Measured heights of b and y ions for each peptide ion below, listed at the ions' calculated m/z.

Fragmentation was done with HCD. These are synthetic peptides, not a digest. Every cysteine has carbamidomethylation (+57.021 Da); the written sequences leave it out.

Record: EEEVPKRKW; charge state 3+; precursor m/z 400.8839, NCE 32
[205.097,30] y1 / [259.092,50] b2 / [309.198,20] y4^2 / [333.192,20] y2 / [357.724,1000] y5^2 / [407.258,90] y6^2 / [471.780,30] y7^2 / [489.293,80] y3 / [498.777,10] b8^2 / [536.301,20] y8^2
[617.388,190] y4 / [714.441,400] y5

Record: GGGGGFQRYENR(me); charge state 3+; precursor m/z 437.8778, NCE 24
[115.050,160] b2 / [172.072,50] b3 / [229.093,20] b4 / [303.178,40] y2 / [376.196,60] y5^2 / [440.225,200] y6^2 / [513.759,170] y7^2 / [542.270,390] y8^2 / [570.781,530] y9^2 / [595.283,20] y4
[599.292,1000] y10^2 / [627.802,40] y11^2

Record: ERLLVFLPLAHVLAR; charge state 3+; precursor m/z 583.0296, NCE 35
[175.119,100] y1 / [246.156,50] y2 / [286.151,20] b2 / [298.187,380] y5^2 / [306.197,30] b5^2 / [333.706,230] y6^2 / [359.240,240] y3 / [379.732,80] b6^2 / [390.248,80] y7^2 / [399.235,10] b3
[436.274,150] b7^2 / [438.774,970] y8^2 / [458.309,410] y4 / [484.800,100] b8^2 / [495.316,70] y9^2 / [512.319,100] b4 / [541.342,10] b9^2 / [568.851,10] y10^2 / [576.861,10] b10^2 / [595.367,620] y5
[611.388,550] b5 / [645.390,70] b11^2 / [666.405,650] y6 / [694.924,20] b12^2 / [731.469,40] y13^2 / [758.456,970] b6 / [779.489,280] y7 / [871.540,780] b7 / [876.541,1000] y8 / [989.625,40] y9
[1081.677,60] b9 / [1136.694,10] y10 / [1152.714,130] b10

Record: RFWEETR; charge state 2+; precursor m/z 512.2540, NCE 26
[175.119,140] y1 / [276.167,1000] y2 / [304.177,20] b2 / [405.209,110] y3 / [425.198,10] b6^2 / [534.252,20] y4 / [619.299,150] b4 / [720.331,140] y5 / [748.341,700] b5 / [849.389,90] b6
[867.400,110] y6

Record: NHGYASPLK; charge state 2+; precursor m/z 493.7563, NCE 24
[147.113,260] y1 / [252.109,810] b2 / [260.197,30] y2 / [309.131,70] b3 / [357.250,150] y3 / [364.162,40] b7^2 / [436.735,490] y8^2 / [444.282,50] y4 / [472.194,50] b4 / [515.319,80] y5
[543.231,50] b5 / [630.263,150] b6 / [678.382,120] y6 / [735.404,1000] y7 / [840.400,160] b8

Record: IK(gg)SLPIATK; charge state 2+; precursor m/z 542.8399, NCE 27
[147.113,100] y1 / [248.160,160] y2 / [319.198,130] y3 / [327.203,30] b5^2 / [356.229,180] b2 / [419.263,20] b7^2 / [432.282,10] y4 / [443.261,90] b3 / [486.298,470] y8^2 / [529.334,300] y5
[556.345,80] b4 / [642.419,110] y6 / [653.398,30] b5 / [729.451,1000] y7 / [766.482,70] b6 / [837.519,90] b7 / [938.567,50] b8 / [971.588,150] y8

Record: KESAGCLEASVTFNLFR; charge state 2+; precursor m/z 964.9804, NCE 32
[175.119,542] y1 / [258.145,260] b2 / [322.187,125] y2 / [345.177,156] b3 / [416.214,146] b4 / [435.271,104] y3 / [438.200,31] b8^2 / [473.235,104] b5 / [549.314,125] y4 / [633.266,177] b6
[696.383,240] y5 / [746.350,188] b7 / [757.377,42] y13^2 / [797.430,531] y6 / [875.393,167] b8 / [896.499,250] y7 / [946.430,125] b9 / [983.531,667] y8 / [1033.462,73] b10 / [1054.568,1000] y9
[1132.530,42] b11 / [1183.611,791] y10 / [1233.578,42] b12 / [1296.695,563] y11 / [1456.725,292] y12 / [1494.689,42] b14 / [1513.747,563] y13 / [1584.784,229] y14 / [1671.816,396] y15 / [1800.859,115] y16

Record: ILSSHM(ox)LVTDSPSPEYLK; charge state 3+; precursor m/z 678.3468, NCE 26
[147.113,60] y1 / [227.175,310] b2 / [260.197,50] y2 / [314.207,40] b3 / [325.181,40] y5^2 / [343.171,30] b6^2 / [399.713,170] b7^2 / [417.224,650] y7^2 / [423.260,70] y3 / [449.247,180] b8^2
[460.740,110] y8^2 / [499.771,130] b9^2 / [552.303,30] y4 / [557.284,200] b10^2 / [568.777,60] y10^2 / [600.800,200] b11^2 / [649.356,550] y5 / [685.334,80] b6 / [692.842,30] b13^2 / [736.388,210] y6
[798.418,280] b7 / [816.901,70] y14^2 / [833.440,1000] y7 / [860.417,30] y15^2 / [897.486,380] b8 / [903.933,550] y16^2 / [920.472,360] y8 / [960.475,210] y17^2 / [998.534,70] b9 / [1035.499,310] y9
[1113.561,140] b10 / [1136.547,530] y10 / [1200.593,160] b11 / [1235.615,60] y11 / [1384.678,30] b13